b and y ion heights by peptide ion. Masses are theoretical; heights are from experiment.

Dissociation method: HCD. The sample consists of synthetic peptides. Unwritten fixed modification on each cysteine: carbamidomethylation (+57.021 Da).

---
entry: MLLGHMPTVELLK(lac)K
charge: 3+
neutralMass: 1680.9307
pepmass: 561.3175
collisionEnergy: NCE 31
mz_array: [999.6085, 902.5557, 881.4372, 801.5081, 780.3895, 768.4199, 719.4103, 702.4396, 683.3367, 662.8683, 634.3575, 573.3970, 555.2777, 552.2963, 460.3130, 390.6984, 347.2289, 342.1720, 245.1318, 230.6601, 147.1128]
intensity_array: [5, 1, 2, 2, 4, 1, 8, 11, 5, 2, 5, 6, 1, 27, 6, 1, 18, 1, 24, 1, 100]
ann: ["y8", "y7", "b8", "y6", "b7", "b13(2+)", "y12(2+)", "y5", "b6", "y11(2+)", "y10(2+)", "y4", "b10(2+)", "b5", "y3", "b7(2+)", "y2", "b6(2+)", "b2", "y3(2+)", "y1"]

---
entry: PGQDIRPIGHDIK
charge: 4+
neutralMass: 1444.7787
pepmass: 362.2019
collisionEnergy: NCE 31
mz_array: [935.5421, 877.4890, 779.4410, 682.3882, 646.3595, 593.8018, 582.3302, 569.3042, 536.2883, 524.8167, 512.2827, 511.2511, 468.2747, 467.7589, 398.1670, 396.2036, 390.2242, 382.7061, 375.2238, 357.8613, 350.2136, 334.1797, 285.1557, 283.1401, 260.1969, 256.6450, 155.0815, 147.1128]
intensity_array: [1, 1, 2, 1, 1, 6, 28, 12, 5, 7, 4, 1, 9, 5, 80, 21, 2, 5, 10, 3, 100, 7, 4, 20, 61, 8, 10, 40]
ann: ["y8", "b8", "y7", "y6", "y11(2+)", "b11(2+)", "y10(2+)", "y5", "b10(2+)", "y9(2+)", "y4", "b5", "y8(2+)", "b9(2+)", "b4", "b11(3+)", "y7(2+)", "b7(2+)", "y3", "b10(3+)", "y9(3+)", "b6(2+)", "y5(2+)", "b3", "y2", "y4(2+)", "b2", "y1"]

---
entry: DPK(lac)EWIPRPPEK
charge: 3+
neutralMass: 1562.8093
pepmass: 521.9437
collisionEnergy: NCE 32
mz_array: [1151.6207, 1022.5782, 938.4618, 841.4091, 836.4988, 728.3250, 724.8984, 723.4148, 676.3721, 576.3140, 542.2457, 511.7927, 470.2609, 421.2082, 418.7531, 413.2031, 373.2082, 362.2110, 276.1554, 213.0870, 187.1077, 147.1128]
intensity_array: [2, 7, 2, 8, 14, 8, 7, 100, 46, 24, 18, 2, 17, 13, 19, 34, 2, 37, 3, 15, 6, 55]
ann: ["y9", "y8", "b7", "b6", "y7", "b5", "y11(2+)", "y6", "y10(2+)", "y9(2+)", "b4", "y8(2+)", "y4", "b6(2+)", "y7(2+)", "b3", "y3", "y6(2+)", "y2", "b2", "y3(2+)", "y1"]

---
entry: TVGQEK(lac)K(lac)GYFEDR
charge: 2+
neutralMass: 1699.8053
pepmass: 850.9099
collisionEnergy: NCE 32
mz_array: [1500.6965, 1443.6750, 1315.6165, 1282.6313, 1186.5739, 1135.5630, 986.4578, 915.4782, 800.3861, 786.3417, 729.3203, 715.3621, 593.7906, 568.2852, 566.2569, 515.2460, 419.1885, 386.2034, 290.1459, 258.1448, 201.1234, 175.1190]
intensity_array: [25, 4, 42, 8, 54, 3, 75, 7, 2, 100, 18, 7, 16, 10, 49, 29, 41, 3, 35, 10, 79, 92]
ann: ["y11", "y10", "y9", "b10", "y8", "b9", "y7", "b7", "y12(2+)", "y6", "y5", "b6", "y8(2+)", "b9(2+)", "y4", "b5", "y3", "b4", "y2", "b3", "b2", "y1"]

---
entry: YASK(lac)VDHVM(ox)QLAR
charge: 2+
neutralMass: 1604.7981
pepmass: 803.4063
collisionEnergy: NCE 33
mz_array: [1084.5568, 985.4884, 870.4614, 721.8746, 686.3561, 642.8401, 522.2559, 487.2987, 435.7343, 235.1077, 175.1190]
intensity_array: [41, 41, 37, 22, 40, 20, 18, 37, 18, 24, 100]
ann: ["y9", "y8", "y7", "y12(2+)", "y11(2+)", "y10(2+)", "b4", "y4", "y7(2+)", "b2", "y1"]

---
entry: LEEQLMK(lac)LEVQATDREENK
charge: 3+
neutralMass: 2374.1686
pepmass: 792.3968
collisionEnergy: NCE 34
mz_array: [1631.8235, 1431.7074, 1318.6233, 1189.5808, 1131.5496, 1090.5123, 1067.0282, 1002.5070, 962.4537, 938.4777, 891.4166, 881.9356, 816.4154, 790.3690, 716.3574, 675.3420, 659.8153, 613.3192, 595.2940, 500.2351, 372.1765, 261.1557, 243.1339, 147.1128]
intensity_array: [14, 48, 71, 48, 12, 56, 28, 10, 49, 34, 20, 66, 61, 9, 38, 52, 19, 8, 17, 24, 21, 27, 100, 34]
ann: ["y13", "y12", "y11", "y10", "y18(2+)", "y9", "y17(2+)", "y16(2+)", "y8", "y15(2+)", "y7", "y14(2+)", "y13(2+)", "y6", "y12(2+)", "y5", "y11(2+)", "b5", "y10(2+)", "b4", "b3", "y2", "b2", "y1"]

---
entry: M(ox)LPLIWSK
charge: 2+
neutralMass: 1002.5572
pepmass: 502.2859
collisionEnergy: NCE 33
mz_array: [856.5291, 743.4450, 646.3923, 533.3082, 471.2636, 420.2242, 372.2262, 358.1795, 261.1267, 234.1448, 147.1128]
intensity_array: [4, 100, 11, 26, 2, 53, 18, 2, 16, 19, 28]
ann: ["y7", "y6", "y5", "y4", "b4", "y3", "y6(2+)", "b3", "b2", "y2", "y1"]

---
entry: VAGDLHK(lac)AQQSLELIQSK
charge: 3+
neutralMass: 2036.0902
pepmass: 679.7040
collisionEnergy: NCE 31
mz_array: [1444.8005, 1244.6844, 1207.6066, 1173.6473, 1120.5746, 1045.5887, 992.5160, 969.5182, 933.9996, 917.5302, 864.4574, 847.9754, 830.4982, 793.4203, 791.4334, 725.3702, 717.4141, 604.3069, 593.3042, 588.3715, 523.2980, 496.7616, 475.2875, 456.2453, 432.7323, 397.2138, 362.2034, 343.1612, 297.1557, 234.1448, 228.1343, 171.1128, 147.1128]
intensity_array: [7, 7, 2, 9, 1, 11, 38, 47, 46, 33, 31, 2, 40, 12, 3, 4, 65, 15, 10, 41, 9, 16, 40, 16, 21, 26, 54, 10, 5, 40, 18, 100, 68]
ann: ["y12", "y11", "b11", "y10", "b10", "y9", "b9", "y17(2+)", "y16(2+)", "y8", "b8", "y14(2+)", "y7", "b7", "y13(2+)", "b13(2+)", "y6", "b11(2+)", "b6", "y5", "y9(2+)", "b9(2+)", "y4", "b5", "b8(2+)", "b7(2+)", "y3", "b4", "b6(2+)", "y2", "b3", "b2", "y1"]

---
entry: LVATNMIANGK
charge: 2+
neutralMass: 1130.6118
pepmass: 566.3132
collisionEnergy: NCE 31
mz_array: [1018.5350, 919.4666, 848.4294, 814.4492, 747.3818, 633.3389, 509.7711, 502.2984, 460.2369, 424.7184, 389.2143, 318.1772, 284.1969, 213.1598, 204.1343, 147.1128]
intensity_array: [15, 100, 23, 2, 20, 22, 1, 16, 4, 3, 40, 20, 5, 47, 7, 27]
ann: ["y10", "y9", "y8", "b8", "y7", "y6", "y10(2+)", "y5", "y9(2+)", "y8(2+)", "y4", "y3", "b3", "b2", "y2", "y1"]

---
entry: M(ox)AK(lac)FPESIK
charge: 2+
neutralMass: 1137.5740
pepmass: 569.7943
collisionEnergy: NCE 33
mz_array: [991.5459, 920.5088, 879.3917, 720.3926, 573.3243, 566.2643, 476.2715, 460.7580, 419.1959, 347.2289, 332.1622, 287.1658, 260.1969, 219.0798, 147.1128]
intensity_array: [16, 34, 2, 74, 100, 6, 7, 6, 54, 25, 9, 2, 9, 12, 45]
ann: ["y8", "y7", "b7", "y6", "y5", "b4", "y4", "y7(2+)", "b3", "y3", "b5(2+)", "y5(2+)", "y2", "b2", "y1"]

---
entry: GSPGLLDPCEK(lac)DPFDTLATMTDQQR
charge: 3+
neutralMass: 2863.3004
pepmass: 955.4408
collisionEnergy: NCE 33
mz_array: [1523.7158, 1279.5947, 1227.0516, 1063.5200, 950.4360, 879.3989, 778.3512, 647.3107, 546.2631, 525.3031, 431.2361, 412.2191, 303.1775, 299.1350, 175.1190]
intensity_array: [10, 20, 17, 19, 100, 75, 42, 49, 18, 17, 37, 15, 10, 9, 45]
ann: ["y13", "y11", "y20(2+)", "y9", "y8", "y7", "y6", "y5", "y4", "b6", "y3", "b5", "y2", "b4", "y1"]

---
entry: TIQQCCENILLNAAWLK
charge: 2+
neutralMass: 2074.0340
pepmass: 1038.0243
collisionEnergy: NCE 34
mz_array: [1604.7924, 1444.7617, 1284.7311, 1155.6885, 1147.4871, 1041.6455, 928.5615, 815.4774, 702.3933, 631.2868, 588.3504, 517.3133, 471.2562, 446.2762, 343.1976, 260.1969, 215.1390, 147.1128]
intensity_array: [18, 15, 15, 26, 10, 12, 60, 100, 90, 6, 34, 47, 12, 82, 31, 48, 50, 63]
ann: ["y13", "y12", "y11", "y10", "b9", "y9", "y8", "y7", "y6", "b5", "y5", "y4", "b4", "y3", "b3", "y2", "b2", "y1"]

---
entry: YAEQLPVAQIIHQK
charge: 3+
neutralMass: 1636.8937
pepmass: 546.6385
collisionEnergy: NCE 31
mz_array: [1274.7579, 1146.6993, 1033.6152, 936.5625, 872.4512, 837.4941, 801.4141, 766.4570, 737.9225, 702.4039, 702.3457, 638.3984, 637.8826, 605.2930, 573.8533, 525.3143, 517.3113, 492.2089, 419.2507, 412.2303, 364.1503, 319.7029, 275.1714, 263.1608, 235.1077, 147.1128]
intensity_array: [1, 9, 100, 22, 2, 60, 13, 16, 6, 12, 20, 28, 5, 40, 26, 55, 91, 21, 15, 64, 28, 1, 26, 3, 79, 27]
ann: ["y11", "y10", "y9", "y8", "b8", "y7", "b7", "y6", "y13(2+)", "y12(2+)", "b6", "y5", "y11(2+)", "b5", "y10(2+)", "y4", "y9(2+)", "b4", "y7(2+)", "y3", "b3", "y5(2+)", "y2", "y4(2+)", "b2", "y1"]

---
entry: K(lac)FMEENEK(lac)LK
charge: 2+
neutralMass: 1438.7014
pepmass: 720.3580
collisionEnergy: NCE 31
mz_array: [1239.5925, 1180.5190, 1092.5242, 980.4030, 961.4836, 832.4411, 737.3174, 608.2748, 589.3555, 481.2455, 479.2323, 460.3130, 352.2029, 348.1918, 260.1969, 147.1128]
intensity_array: [78, 2, 100, 6, 49, 28, 4, 10, 11, 3, 42, 24, 10, 80, 29, 91]
ann: ["y9", "b8", "y8", "b7", "y7", "y6", "b5", "b4", "y4", "y7(2+)", "b3", "y3", "y5(2+)", "b2", "y2", "y1"]